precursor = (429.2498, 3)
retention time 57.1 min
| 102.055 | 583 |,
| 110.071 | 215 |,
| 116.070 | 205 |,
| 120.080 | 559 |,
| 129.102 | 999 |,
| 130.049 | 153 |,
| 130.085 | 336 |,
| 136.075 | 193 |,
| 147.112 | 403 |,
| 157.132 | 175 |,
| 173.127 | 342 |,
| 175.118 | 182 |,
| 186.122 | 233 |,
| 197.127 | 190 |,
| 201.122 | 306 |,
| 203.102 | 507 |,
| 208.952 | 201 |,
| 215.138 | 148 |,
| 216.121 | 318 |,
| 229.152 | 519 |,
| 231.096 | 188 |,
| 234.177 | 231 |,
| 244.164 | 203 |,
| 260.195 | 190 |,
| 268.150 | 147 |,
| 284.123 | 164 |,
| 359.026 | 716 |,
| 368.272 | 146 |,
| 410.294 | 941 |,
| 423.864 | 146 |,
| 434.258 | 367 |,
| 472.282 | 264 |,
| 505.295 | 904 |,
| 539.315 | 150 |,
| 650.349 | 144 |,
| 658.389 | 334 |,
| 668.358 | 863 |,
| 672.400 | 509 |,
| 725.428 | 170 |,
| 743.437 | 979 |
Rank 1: KPVVDEIASSIK
Probability correct: 0.99
Monoisotopic mass: 1284.7289 Da | Error: -1.0 ppm | Explained intensity: 34% | Bonds covered: 6 of 11 | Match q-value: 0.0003 | Organism: Blautia producta | Observed mass: 1284.728 Da | Stretches of unproven order: K1-D5
Interpreted peaks: 147.11 [y1]; 260.20 [y2]; 434.26 [y4]; 505.30 [y5]; 539.32 [b5]; 668.36 [b6]; 129.10 [y1-H2O]; 130.09 [y1-NH3]; 650.35 [b6-H2O]; 102.06 [imm(E)]

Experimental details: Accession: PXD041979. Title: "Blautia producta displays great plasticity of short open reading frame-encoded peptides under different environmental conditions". Biological source: Blautia producta ATCC 27340 = DSM 2950. Proteolysis was carried out with trypsin. The peptide ions were fragmented by HCD.